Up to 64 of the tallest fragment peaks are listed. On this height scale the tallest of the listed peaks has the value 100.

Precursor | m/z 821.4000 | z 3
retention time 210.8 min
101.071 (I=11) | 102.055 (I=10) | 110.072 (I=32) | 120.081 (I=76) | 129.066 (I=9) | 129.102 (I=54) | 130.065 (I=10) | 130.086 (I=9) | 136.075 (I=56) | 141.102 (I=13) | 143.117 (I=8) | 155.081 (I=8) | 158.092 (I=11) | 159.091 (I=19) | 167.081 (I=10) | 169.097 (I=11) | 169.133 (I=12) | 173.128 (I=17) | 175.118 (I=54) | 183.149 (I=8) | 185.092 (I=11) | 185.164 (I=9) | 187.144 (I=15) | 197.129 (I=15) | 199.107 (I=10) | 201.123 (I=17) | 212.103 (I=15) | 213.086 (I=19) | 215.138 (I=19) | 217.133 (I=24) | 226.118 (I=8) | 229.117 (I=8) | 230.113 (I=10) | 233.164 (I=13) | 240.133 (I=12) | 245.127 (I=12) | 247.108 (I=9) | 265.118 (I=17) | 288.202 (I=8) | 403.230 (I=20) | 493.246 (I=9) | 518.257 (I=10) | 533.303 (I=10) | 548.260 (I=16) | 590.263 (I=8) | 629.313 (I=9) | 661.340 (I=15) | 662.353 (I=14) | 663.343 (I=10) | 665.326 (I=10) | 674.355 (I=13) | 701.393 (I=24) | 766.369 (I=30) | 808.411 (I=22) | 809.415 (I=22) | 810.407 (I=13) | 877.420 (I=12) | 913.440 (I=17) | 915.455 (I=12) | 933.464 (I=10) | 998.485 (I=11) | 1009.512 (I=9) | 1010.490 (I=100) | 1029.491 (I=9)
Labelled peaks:
1010.490 y_8
120.081 imm(F)
136.075 imm(Y)
175.118 y_1
766.369 y_6
403.230 y_3
913.440 y_7
265.118 a_2
877.420 y_15-H2O++
915.455 b_7-H2O
158.092 y_1-NH3
933.464 b_7
102.055 a_1
665.326 y_5
518.257 y_4
493.246 int PFTF
Assignment: EYLERELTM(ox)ASLPFTFDVER
Reliability: 90%
Formula: C110H168N26O36S
Explained intensity: 40%
Bonds covered: 8 of 19
Source protein: 5'-3' exoribonuclease 2 (XRN2, Q9H0D6)
Taxon: Homo sapiens
Precursor neutral mass: 2461.178 Da

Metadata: Organism of origin: Homo sapiens. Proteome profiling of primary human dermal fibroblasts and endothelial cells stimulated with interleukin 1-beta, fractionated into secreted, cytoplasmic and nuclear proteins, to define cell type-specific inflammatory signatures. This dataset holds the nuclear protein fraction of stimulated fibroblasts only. Recorded for this sample: material: fibroblast cells; treatment: interleukin 1-beta; extract: nuclear protein fraction; method: data-dependent LC-MS/MS, Q Exactive, label-free. Proteins were digested with trypsin. How were the ions fragmented? By HCD.